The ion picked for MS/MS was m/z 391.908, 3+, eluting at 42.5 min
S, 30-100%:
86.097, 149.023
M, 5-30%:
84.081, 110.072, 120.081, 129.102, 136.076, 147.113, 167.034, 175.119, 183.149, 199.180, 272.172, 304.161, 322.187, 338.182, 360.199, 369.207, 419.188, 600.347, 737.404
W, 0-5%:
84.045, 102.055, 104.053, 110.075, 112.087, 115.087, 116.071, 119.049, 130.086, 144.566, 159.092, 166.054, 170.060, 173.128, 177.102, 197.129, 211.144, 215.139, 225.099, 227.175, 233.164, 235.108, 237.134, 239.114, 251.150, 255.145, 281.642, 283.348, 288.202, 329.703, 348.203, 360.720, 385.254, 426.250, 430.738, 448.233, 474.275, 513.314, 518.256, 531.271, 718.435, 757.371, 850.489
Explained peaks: 175.119 is y1 +R | 272.172 is y2 +P | 385.254 is y3 +I | 513.314 is y4 +Q | 600.347 is y5 +S | 737.404 is y6 +H | 369.207 is y6++ | 850.489 is y7 +L | 474.275 is y8++ +P | 227.175 is b2 +IL | 255.145 is y2-NH3 | 360.199 is y6-H2O++ | 199.180 is a2 | 338.182 is int(LHS) | 348.203 is int(PLH) | 84.045 is imm Q-NH3 | 86.097 is imm L/I | 110.072 is imm H | 112.087 is imm R-NH3
Best hit: ILPLHSQIPR
How sure: 0.99
Mods: none; Elemental formula: C54H92N16O13; Theoretical neutral mass: 1172.7030 Da; Intensity explained: 42%; Bonds covered: 8 of 9; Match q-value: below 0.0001

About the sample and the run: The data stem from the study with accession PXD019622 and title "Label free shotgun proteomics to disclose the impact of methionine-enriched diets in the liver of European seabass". Sample species: Dicentrarchus labrax. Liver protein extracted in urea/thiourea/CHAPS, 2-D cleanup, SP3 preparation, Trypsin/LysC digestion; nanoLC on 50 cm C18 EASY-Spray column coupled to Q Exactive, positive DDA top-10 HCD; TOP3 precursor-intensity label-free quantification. Sample conditions: material: liver; time: 85 days of feeding. The peptides result from digestion with trypsin. Analysis was carried out on Q Exactive.